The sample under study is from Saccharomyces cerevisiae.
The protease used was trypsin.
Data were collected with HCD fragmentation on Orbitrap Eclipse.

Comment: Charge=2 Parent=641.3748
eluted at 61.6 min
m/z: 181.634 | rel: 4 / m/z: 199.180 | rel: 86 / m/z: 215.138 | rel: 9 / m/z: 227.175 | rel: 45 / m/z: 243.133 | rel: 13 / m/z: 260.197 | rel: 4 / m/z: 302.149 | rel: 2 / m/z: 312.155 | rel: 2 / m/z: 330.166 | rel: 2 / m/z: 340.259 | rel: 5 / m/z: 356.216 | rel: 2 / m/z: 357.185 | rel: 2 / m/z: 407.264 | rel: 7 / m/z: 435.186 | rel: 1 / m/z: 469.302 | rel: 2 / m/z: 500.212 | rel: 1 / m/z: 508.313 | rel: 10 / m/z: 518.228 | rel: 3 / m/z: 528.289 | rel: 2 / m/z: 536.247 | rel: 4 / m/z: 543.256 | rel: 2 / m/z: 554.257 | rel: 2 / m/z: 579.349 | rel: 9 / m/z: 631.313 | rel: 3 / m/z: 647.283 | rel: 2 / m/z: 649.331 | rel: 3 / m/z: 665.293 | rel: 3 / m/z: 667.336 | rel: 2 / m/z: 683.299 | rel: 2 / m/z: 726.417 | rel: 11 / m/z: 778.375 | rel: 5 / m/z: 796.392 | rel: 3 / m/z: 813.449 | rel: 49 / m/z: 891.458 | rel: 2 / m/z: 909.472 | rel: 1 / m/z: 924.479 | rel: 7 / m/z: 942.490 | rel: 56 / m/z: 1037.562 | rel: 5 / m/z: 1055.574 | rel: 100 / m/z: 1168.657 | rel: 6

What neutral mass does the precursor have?
1280.735 Da, where the mass equals 2 times (m/z − 1.00728).

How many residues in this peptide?
It has 11 residues.

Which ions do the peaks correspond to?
[(260.197, "y2 +LK"), (407.264, "y3 +F"), (508.313, "y4 +T"), (579.349, "y5 +A"), (726.417, "y6 +F"), (813.449, "y7 +S"), (942.490, "y8 +E"), (1055.574, "y9 +I"), (528.289, "y9++"), (1168.657, "y10 +I"), (227.175, "b2 +LI"), (340.259, "b3 +I"), (469.302, "b4 +E"), (924.479, "y8-H2O"), (1037.562, "y9-H2O"), (199.180, "a2"), (215.138, "internal IE-CO"), (243.133, "internal IE"), (312.155, "internal IES-H2O"), (330.166, "internal IES"), (356.216, "internal IIE"), (435.186, "internal ESFA")]

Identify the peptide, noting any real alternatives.
LIIESFATFLK
Confidence: almost certain
Also possible: n/a

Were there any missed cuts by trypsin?
No site was missed.

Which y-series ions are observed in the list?
y2, y3, y4, y5, y6, y7, y8, y9 and y10.

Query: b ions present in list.
b2, b3 and b4.